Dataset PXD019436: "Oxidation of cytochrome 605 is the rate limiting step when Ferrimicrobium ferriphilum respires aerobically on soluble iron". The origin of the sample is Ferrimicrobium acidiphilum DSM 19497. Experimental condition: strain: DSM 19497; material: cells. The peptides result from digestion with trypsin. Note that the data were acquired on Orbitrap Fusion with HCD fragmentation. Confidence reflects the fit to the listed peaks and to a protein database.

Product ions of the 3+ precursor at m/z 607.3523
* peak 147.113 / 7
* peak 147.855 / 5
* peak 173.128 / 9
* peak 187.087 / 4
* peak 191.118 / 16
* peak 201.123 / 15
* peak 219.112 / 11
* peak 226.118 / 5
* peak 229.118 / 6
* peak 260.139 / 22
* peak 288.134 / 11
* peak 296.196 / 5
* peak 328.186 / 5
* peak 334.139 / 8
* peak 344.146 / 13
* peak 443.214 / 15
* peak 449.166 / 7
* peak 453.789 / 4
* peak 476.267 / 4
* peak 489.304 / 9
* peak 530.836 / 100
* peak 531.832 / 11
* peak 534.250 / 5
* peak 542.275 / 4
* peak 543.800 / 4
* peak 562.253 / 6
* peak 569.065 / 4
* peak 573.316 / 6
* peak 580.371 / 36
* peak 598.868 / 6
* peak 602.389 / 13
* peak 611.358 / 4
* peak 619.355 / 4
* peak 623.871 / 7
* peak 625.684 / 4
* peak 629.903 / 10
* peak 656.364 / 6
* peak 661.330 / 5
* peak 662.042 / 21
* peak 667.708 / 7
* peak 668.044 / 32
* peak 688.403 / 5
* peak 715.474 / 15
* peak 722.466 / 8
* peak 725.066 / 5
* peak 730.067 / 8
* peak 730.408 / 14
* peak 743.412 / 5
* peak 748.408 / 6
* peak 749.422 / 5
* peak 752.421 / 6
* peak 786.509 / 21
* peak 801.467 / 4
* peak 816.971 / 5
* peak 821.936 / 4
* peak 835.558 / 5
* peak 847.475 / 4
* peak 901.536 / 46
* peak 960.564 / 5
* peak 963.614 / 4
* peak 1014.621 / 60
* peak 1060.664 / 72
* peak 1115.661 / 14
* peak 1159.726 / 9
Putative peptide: FADDLVVPGALHLVVVR
Est. probability: 99%
Modified residues: none
Chemical formula: C85H138N22O22
Calculated monoisotopic mass: 1819.0356 Da
Explained intensity: 43%
Measured neutral mass: 1819.035 Da
Order not shown by the fragments: F1-A2, H12-R17
Explained peaks:
- a2, 191.12
- b2, 219.11
- int PGA, 226.12
- int VVP, 296.20
- int DLV, 328.19
- b3, 334.14
- int DDL, 344.15
- int DDLV, 443.21
- b4, 449.17
- y8^2+, 453.79
- y10^2+, 530.84
- b5, 562.25
- y11^2+, 580.37
- y12^2+, 629.90
- b6, 661.33
- y6, 722.47
- y15^2+, 801.47
- y7, 835.56
- y9, 963.61
- y10, 1060.66
- y11, 1159.73